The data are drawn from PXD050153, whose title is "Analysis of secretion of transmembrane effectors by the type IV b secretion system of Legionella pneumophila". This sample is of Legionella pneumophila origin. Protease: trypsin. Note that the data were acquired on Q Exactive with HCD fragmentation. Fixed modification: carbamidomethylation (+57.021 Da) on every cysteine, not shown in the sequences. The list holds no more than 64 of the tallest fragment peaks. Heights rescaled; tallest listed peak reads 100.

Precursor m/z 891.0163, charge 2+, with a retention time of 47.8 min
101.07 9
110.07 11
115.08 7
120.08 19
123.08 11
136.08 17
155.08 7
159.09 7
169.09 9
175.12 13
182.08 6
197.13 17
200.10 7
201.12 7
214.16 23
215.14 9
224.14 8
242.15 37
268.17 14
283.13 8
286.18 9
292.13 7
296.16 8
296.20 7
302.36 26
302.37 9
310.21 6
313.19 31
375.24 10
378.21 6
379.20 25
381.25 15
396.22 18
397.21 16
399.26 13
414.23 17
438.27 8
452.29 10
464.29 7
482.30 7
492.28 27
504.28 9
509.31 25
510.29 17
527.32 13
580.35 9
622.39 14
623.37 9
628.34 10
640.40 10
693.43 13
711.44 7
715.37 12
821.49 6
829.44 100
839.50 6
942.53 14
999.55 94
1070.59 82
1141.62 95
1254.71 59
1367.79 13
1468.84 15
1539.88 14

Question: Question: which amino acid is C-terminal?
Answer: Arginine (R).

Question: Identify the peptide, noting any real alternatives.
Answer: QLATLLAAGIPVEESLR
Probability: 0.99

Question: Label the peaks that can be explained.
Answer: 101.07 [a1], 175.12 [y1], 197.13 [int(PV)], 200.10 [int(AAG)], 201.12 [int(SL)], 214.16 [a2], 215.14 [int(TL)], 224.14 [b2-H2O], 242.15 [b2], 268.17 [int(GIP)], 286.18 [int(LAT)], 296.16 [b3-NH3], 310.21 [int(IPV)], 313.19 [b3], 375.24 [y3], 396.22 [b4-H2O], 397.21 [b4-NH3], 399.26 [int(LATL)], 414.23 [b4], 504.28 [y4], 509.31 [b5-H2O], 510.29 [b5-NH3], 527.32 [b5], 622.39 [b6-H2O], 623.37 [b6-NH3], 640.40 [b6], 693.43 [b7-H2O], 711.44 [b7], 821.49 [b9-H2O], 829.44 [y7], 839.50 [b9], 942.53 [y8], 999.55 [y9], 1070.59 [y10], 1141.62 [y11], 1254.71 [y12], 1367.79 [y13], 1468.84 [y14], 1539.88 [y15]